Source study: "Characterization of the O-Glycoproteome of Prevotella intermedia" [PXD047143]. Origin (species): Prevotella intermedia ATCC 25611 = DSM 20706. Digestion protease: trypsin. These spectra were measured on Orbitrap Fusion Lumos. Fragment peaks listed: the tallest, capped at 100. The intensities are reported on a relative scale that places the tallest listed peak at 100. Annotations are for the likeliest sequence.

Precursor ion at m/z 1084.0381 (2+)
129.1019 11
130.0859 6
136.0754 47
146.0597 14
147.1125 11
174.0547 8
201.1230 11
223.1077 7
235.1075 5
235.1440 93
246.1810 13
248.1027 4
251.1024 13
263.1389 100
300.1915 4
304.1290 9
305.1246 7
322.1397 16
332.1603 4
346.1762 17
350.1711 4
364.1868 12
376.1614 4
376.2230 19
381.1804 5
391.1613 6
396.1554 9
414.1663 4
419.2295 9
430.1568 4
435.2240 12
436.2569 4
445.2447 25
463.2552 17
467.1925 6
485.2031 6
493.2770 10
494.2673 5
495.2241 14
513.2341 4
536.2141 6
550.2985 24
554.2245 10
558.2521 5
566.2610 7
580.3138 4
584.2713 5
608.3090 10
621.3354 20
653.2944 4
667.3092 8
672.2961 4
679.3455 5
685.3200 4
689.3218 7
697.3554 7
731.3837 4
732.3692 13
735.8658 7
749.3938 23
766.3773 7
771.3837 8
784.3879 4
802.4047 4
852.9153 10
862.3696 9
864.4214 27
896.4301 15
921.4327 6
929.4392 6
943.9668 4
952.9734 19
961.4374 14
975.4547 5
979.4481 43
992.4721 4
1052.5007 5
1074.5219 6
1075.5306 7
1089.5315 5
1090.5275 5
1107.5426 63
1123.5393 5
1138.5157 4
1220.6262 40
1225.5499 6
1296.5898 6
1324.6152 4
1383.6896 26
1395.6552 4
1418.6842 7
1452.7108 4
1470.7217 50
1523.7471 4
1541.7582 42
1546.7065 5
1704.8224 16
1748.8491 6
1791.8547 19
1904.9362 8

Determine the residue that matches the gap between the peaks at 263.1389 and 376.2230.
Measured gap 113.0841 versus residue mass 113.0841: a match to leucine or isoleucine (L/I).

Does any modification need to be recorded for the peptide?
Yes (oxidation to kynurenine on W17).

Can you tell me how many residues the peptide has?
19 amino acid residues.

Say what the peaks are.
147.1125: y1; 246.1810: y2; 436.2569: y3; 493.2770: y4; 550.2985: y5; 621.3354: y6; 749.3938: y7; 864.4214: y8; 979.4481: y9; 1107.5426: y10; 1220.6262: y11; 1383.6896: y12; 1470.7217: y13; 735.8658: y13^2; 1541.7582: y14; 771.3837: y14^2; 1704.8224: y15; 852.9153: y15^2; 1791.8547: y16; 896.4301: y16^2; 1904.9362: y17; 952.9734: y17^2; 263.1389: b2; 376.2230: b3; 463.2552: b4; 697.3554: b6; 784.3879: b7; 1418.6842: b12; 129.1019: y1-H2O; 130.0859: y1-NH3; 419.2295: y3-NH3; 732.3692: y7-NH3; 1089.5315: y10-H2O; 1452.7108: y13-H2O; 1523.7471: y14-H2O; 943.9668: y17-H2O^2; 445.2447: b4-H2O; 608.3090: b5-H2O; 679.3455: b6-H2O; 766.3773: b7-H2O; 929.4392: b8-H2O; 235.1440: a2; 1075.5306: p-NH3^2; 201.1230: internal-LS; 223.1077: internal-SY-CO; 235.1075: internal-YA; 248.1027: internal-GW[Trp->Kynurenin]; 251.1024: internal-SY; 300.1915: internal-VLS; 304.1290: internal-SYA-H2O; 305.1246: internal-GGW[Trp->Kynurenin]; 322.1397: internal-SYA; 346.1762: internal-LSY-H2O; 364.1868: internal-LSY; 376.1614: internal-AGGW[Trp->Kynurenin]; 430.1568: internal-DDQA; 435.2240: internal-LSYA; 485.2031: internal-YASY; 136.0754: immonium Y; 1090.5275: y10-H2O 13C

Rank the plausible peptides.
YVLSYASYIKDDQAGGW[Trp->Kynurenin]VK
Est. probability: 90%
Alternative assignments: n/a

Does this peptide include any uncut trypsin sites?
1; cleavage was missed after K10.